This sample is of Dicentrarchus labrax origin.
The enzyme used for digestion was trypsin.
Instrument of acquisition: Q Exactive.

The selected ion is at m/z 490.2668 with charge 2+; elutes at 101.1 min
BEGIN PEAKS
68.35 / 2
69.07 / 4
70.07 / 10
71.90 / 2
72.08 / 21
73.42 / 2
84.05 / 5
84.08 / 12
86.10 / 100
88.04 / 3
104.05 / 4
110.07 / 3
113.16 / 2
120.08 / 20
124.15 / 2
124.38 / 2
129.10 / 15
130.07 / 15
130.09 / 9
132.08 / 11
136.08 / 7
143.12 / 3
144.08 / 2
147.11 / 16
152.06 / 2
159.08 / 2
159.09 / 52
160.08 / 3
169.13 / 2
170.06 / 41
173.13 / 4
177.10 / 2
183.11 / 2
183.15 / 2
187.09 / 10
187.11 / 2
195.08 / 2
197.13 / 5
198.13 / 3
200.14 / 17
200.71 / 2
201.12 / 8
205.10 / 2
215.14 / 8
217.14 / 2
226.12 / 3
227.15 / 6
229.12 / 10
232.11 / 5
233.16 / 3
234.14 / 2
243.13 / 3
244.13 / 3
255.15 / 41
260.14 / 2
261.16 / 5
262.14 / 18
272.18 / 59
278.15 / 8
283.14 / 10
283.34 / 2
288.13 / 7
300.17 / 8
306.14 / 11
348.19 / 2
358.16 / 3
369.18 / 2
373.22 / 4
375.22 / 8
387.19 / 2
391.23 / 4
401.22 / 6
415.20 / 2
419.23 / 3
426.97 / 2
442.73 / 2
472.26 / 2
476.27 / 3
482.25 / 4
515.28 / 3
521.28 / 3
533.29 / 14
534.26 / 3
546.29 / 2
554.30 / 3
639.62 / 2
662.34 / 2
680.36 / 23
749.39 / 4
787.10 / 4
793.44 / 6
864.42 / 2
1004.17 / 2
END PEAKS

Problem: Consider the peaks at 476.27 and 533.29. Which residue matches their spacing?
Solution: Gap: 57.02 | Match: glycine (G) | Residue mass: 57.02

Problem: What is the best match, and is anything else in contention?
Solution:
#1 WLFGTIDK | almost certain, 99%

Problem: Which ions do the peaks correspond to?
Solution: 84.08 (immonium K-17) | 86.10 (immonium L/I) | 88.04 (immonium D) | 120.08 (immonium F) | 129.10 (y1-18) | 130.09 (y1-17) | 147.11 (y1) | 159.08 (internal GT) | 159.09 (immonium W) | 177.10 (internal FG-28) | 197.13 (internal TI-18) | 201.12 (internal ID-28) | 205.10 (internal FG) | 215.14 (internal TI) | 229.12 (internal ID) | 233.16 (internal LF-28) | 244.13 (y2-18) | 261.16 (internal LF) | 262.14 (y2) | 272.18 (a2) | 288.13 (internal FGT-18) | 300.17 (b2) | 306.14 (internal FGT) | 375.22 (y3) | 387.19 (internal GTID) | 419.23 (internal LFGT) | 476.27 (y4) | 515.28 (y5-18) | 533.29 (y5) | 662.34 (y6-18) | 680.36 (y6) | 793.44 (y7)

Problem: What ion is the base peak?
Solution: m/z 86.10 is labelled immonium L/I, which refers to the immonium ion of leucine or isoleucine.

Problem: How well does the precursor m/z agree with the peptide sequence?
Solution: The expected m/z is 490.2660, making the error +1.6 ppm.